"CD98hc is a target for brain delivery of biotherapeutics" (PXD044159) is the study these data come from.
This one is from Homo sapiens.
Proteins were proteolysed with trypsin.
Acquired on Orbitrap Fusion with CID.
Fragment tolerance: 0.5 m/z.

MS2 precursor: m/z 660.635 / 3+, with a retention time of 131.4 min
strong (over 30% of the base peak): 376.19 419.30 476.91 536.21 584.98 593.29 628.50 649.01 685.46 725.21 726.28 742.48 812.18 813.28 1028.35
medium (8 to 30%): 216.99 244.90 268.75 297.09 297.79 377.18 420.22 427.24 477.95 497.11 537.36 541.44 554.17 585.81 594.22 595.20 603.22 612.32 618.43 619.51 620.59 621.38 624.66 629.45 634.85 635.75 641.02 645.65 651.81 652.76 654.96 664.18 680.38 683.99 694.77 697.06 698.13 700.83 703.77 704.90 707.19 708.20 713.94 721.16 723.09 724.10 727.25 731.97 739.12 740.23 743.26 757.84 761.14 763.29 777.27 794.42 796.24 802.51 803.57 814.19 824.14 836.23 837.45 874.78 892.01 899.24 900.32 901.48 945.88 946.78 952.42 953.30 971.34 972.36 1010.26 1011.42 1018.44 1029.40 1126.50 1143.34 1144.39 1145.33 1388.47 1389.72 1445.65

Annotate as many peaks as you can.
- y(8)(2+), 584.98
- y(6)(2+), 476.91
- y(9)(2+), 628.50
- y(5)(2+), 419.30
- b(7), 812.18
- b(6), 725.21
- y(3), 593.29
- y(2), 536.21
- y(1), 376.19
- y(11)(2+), 742.48
- b(9), 1028.35
- b(10), 1143.34
- b(10) iso1, 1144.39
- y(2)(2+), 268.75
- b(9) iso1, 1029.40
- y(7)(2+), 541.44
- y(3)(2+), 297.09
- y(5), 837.45
- b(6)-H2O, 707.19
- y(2) iso1, 537.36
- b(8), 899.24
- b(11)(2+), 620.59
- y(6), 952.42
- b(4), 497.11

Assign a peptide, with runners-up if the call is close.
  EGFYDLSSEDPFGC[Carbamidomethyl]K[TMT6plex]: 0.99

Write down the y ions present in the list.
y1, y2, y3, y5, y6, y7, y8, y9 and y11.